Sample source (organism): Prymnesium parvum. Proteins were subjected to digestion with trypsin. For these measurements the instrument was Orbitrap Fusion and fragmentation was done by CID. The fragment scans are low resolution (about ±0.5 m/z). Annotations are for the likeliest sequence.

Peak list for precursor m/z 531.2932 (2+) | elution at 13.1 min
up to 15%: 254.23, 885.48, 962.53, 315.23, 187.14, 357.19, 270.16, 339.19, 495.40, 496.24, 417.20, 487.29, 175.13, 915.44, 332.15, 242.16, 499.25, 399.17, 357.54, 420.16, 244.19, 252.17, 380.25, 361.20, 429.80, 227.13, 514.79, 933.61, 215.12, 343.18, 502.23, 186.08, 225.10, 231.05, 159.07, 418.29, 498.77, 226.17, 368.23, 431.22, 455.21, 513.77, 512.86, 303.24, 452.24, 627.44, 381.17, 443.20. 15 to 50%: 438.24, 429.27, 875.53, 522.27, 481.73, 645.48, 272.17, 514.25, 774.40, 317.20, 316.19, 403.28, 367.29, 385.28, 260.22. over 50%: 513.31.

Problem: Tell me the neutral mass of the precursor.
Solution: Mass (neutral) 1060.572 Da, computed as (m/z − 1.00728) × 2.

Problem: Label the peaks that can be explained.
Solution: 332.15 y3 +GKK, 403.28 y4 +A, 645.48 y6 +IE, 774.40 y7 +E, 875.53 y8 +T, 438.24 y8^2+, 962.53 y9 +S, 481.73 y9^2+, 187.14 b2 +VS, 417.20 b4 +TE, 915.44 b9, 315.23 y3-NH3, 385.28 y4-H2O, 627.44 y6-H2O, 429.27 y8-H2O^2+, 270.16 b3-H2O, 399.17 b4-H2O, 159.07 a2, 260.22 a3, 522.27 precursor-H2O^2+, 418.29 b4 13C

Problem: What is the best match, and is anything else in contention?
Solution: VSTEIEAGKK (confidence 99%)